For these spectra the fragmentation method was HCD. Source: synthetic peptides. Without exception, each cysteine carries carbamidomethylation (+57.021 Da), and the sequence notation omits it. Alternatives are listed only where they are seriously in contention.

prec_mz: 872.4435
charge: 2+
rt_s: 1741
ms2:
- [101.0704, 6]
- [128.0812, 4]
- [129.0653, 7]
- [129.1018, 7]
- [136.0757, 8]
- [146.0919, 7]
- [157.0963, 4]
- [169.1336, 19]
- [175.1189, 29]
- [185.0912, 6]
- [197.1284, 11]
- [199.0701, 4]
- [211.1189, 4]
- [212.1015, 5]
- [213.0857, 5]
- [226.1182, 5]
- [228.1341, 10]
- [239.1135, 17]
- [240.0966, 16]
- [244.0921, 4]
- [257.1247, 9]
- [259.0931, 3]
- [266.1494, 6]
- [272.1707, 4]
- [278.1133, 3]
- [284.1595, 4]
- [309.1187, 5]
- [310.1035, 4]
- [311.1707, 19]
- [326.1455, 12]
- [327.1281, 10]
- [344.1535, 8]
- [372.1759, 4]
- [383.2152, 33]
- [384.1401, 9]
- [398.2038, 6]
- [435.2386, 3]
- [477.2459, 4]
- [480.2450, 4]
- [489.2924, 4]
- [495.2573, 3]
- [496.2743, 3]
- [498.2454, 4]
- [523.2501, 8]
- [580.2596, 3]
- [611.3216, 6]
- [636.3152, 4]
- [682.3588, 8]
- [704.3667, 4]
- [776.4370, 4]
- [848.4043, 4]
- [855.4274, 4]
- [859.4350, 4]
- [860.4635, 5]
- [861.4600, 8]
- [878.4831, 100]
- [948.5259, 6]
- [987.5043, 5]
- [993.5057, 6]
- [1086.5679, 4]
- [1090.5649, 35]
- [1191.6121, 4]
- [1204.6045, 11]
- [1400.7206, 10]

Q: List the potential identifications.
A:
#1 QQSPVNPDPVALDAHR (high)

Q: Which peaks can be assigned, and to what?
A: 101.0704 a1, 157.0963 int. SP-CO, 169.1336 int. PV-CO, 175.1189 y1, 185.0912 int. SP, 197.1284 int. PV, 212.1015 int. NP, 213.0857 int. PD, 239.1135 b2-H2O, 240.0966 b2-NH3, 257.1247 b2, 266.1494 int. SPV-H2O, 284.1595 int. SPV, 311.1707 int. PVN, 326.1455 b3-H2O, 327.1281 b3-NH3, 344.1535 b3, 383.2152 y3, 398.2038 int. SPVN, 480.2450 int. PDPVA, 496.2743 int. PVALD, 498.2454 y4, 523.2501 b5-NH3, 611.3216 y5, 636.3152 b6-H2O, 682.3588 y6, 848.4043 b8-H2O, 860.4635 y8-H2O, 861.4600 y8-NH3, 878.4831 y8, 993.5057 y9, 1090.5649 y10, 1204.6045 y11, 1400.7206 y13